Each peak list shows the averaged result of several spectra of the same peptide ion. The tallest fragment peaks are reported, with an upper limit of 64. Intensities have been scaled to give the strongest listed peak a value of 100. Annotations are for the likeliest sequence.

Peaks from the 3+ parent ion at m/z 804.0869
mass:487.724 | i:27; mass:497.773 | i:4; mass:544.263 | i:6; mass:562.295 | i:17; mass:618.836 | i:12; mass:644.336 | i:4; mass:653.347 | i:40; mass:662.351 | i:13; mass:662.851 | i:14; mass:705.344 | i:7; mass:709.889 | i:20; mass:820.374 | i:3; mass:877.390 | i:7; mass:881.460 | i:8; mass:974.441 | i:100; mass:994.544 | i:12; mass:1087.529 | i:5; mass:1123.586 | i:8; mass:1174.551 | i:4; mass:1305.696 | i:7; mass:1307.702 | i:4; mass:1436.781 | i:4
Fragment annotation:
ion	m/z
y10++	487.724
b10++	497.773
y11++	544.263
b11++	562.295
b12++	618.836
b13-H2O++	653.347
b13++	662.351
b13++ isotope	662.851
y7+	705.344
b14-H2O++	709.889
y8+	820.374
y9+	877.390
b9+	881.460
y10+	974.441
b10+	994.544
y11+	1087.529
b11+	1123.586
y12+	1174.551
b13-H2O+	1305.696
b14+	1436.781
Top candidate: DDGALKPLAIELSLPGDGAEVSSR (90%)
Modified residues: none
Molecular formula: C103H172N28O38
Calculated monoisotopic mass: 2409.2387 Da
Share of listed intensity explained: 98%
Cleavages seen: 9 of 23
Order not shown by the fragments: D1-A9, G18-R24

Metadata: The sample is from Zea mays. These are CID spectra.